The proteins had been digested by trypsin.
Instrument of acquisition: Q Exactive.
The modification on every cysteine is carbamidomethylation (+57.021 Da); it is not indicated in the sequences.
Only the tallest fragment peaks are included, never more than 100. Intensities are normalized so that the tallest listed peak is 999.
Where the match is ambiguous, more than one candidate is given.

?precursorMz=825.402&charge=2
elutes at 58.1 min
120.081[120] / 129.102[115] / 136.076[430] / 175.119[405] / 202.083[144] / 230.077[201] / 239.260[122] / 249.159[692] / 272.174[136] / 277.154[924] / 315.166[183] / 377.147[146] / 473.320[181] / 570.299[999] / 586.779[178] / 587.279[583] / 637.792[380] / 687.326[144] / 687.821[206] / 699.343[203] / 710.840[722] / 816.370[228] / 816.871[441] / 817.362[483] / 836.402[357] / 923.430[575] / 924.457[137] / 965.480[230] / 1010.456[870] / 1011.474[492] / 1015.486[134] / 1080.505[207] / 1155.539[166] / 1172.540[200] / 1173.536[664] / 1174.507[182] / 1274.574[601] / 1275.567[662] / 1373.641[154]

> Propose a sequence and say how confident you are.
1. YLVTYSSHEPSNPR, 0.99

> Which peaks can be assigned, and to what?
136.076 (immonium Y), 175.119 (y1), 202.083 (int SN), 249.159 (a2), 272.174 (y2), 277.154 (b2), 570.299 (y5), 637.792 (y11 2+), 687.326 (y12 2+), 687.821 (y12 2+ iso1), 699.343 (y6), 836.402 (y7), 923.430 (y8), 1010.456 (y9), 1080.505 (b9), 1173.536 (y10), 1274.574 (y11), 1275.567 (y11 iso1), 1373.641 (y12)

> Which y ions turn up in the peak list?
y1, y2, y5, y6, y7, y8, y9, y10, y11 and y12.

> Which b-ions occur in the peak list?
b2 and b9.

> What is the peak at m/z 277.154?
That peak, m/z 277.154, is b2: the first 2 residues (YL), charge 1+.